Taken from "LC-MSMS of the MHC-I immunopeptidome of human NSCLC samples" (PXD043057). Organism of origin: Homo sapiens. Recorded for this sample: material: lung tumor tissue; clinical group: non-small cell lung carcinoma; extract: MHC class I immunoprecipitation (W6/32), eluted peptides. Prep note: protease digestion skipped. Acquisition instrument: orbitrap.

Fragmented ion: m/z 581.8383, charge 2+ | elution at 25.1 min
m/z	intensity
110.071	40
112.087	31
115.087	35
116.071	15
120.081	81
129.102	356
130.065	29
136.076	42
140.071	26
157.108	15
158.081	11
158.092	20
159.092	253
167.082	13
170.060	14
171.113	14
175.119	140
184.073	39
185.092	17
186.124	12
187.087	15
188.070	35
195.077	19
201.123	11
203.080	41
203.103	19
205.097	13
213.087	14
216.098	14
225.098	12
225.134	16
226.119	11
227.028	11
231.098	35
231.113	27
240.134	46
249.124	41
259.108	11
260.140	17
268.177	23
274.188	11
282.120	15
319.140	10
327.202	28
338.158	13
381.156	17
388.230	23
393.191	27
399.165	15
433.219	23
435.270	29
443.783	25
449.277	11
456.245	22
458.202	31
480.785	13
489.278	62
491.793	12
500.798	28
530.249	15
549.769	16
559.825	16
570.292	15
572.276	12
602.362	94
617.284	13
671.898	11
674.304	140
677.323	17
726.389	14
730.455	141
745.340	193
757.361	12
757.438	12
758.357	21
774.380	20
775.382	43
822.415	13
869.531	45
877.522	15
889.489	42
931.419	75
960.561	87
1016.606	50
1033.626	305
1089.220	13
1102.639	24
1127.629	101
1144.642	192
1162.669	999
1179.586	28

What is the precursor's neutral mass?
1161.662 Da, the result of (m/z minus 1.00728) times 2.

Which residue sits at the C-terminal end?
That is arginine (R).

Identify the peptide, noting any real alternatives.
EFRKLTNVR - secure

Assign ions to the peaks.
175.119 y1; 274.188 y2; 388.230 y3; 489.278 y4; 602.362 y5; 730.455 y6; 443.783 y7^2; 1033.626 y8; 433.219 b3; 889.489 b7; 157.108 y1-H2O; 158.092 y1-NH3; 869.531 y7-NH3; 435.270 y7-NH3^2; 1016.606 y8-NH3; 259.108 b2-H2O; 757.438 b6-H2O; 249.124 a2; 1162.669 precursor; 112.087 R-NH3 immonium; 120.081 F immonium